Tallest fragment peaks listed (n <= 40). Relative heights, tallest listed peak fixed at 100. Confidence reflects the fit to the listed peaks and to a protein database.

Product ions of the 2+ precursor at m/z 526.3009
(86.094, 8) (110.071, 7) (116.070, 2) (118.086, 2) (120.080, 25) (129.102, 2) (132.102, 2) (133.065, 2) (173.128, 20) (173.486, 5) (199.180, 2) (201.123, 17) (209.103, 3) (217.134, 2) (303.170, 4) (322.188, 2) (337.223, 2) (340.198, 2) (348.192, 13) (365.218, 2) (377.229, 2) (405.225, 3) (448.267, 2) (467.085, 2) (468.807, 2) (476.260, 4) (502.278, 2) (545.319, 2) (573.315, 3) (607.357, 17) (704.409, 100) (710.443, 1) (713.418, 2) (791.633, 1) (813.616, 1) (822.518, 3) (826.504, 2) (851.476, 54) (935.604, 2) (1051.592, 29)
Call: SLFPPGLHAI
Confidence: 0.99
PTMs: none | Monoisotopic mass: 1050.5862 Da | Mass error: +1.0 ppm | Intensity explained: 87% | Backbone bonds with an ion: 5 of 9 | Protein match: Suppressor of fused homolog (SUFU, Q9UMX1) | Protein positions: 28-37 | Taxon: Homo sapiens | Precursor neutral mass: 1050.587 Da
Ions assigned: 86.094 immonium L/I, 110.071 immonium H, 120.080 immonium F, 132.102 y1+, 173.128 a2+, 201.123 b2+, 209.103 int HA, 322.188 y3-H2O+, 340.198 y3+, 348.192 b3+, 365.218 int PPGL, 405.225 int PGLH, 476.260 int PGLHA, 502.278 int PPGLH, 573.315 int PPGLHA, 607.357 y6+, 704.409 y7+, 851.476 y8+, 1051.592 parent+

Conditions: In terms of species, the sample is from Homo sapiens. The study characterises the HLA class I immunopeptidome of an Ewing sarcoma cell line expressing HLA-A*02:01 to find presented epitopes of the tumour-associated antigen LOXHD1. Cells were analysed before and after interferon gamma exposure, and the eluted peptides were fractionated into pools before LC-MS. Experimental condition: run type: fraction series; strain: SK-N-MC expressing HLA-A*02:01; material: cells; health: Ewing sarcoma; treatment: untreated; extract: HLA class I peptides (bb7.2 immunoprecipitation); fraction: 5. These are peptides measured without any protease digest. Mass spectrometer used: Orbitrap Fusion.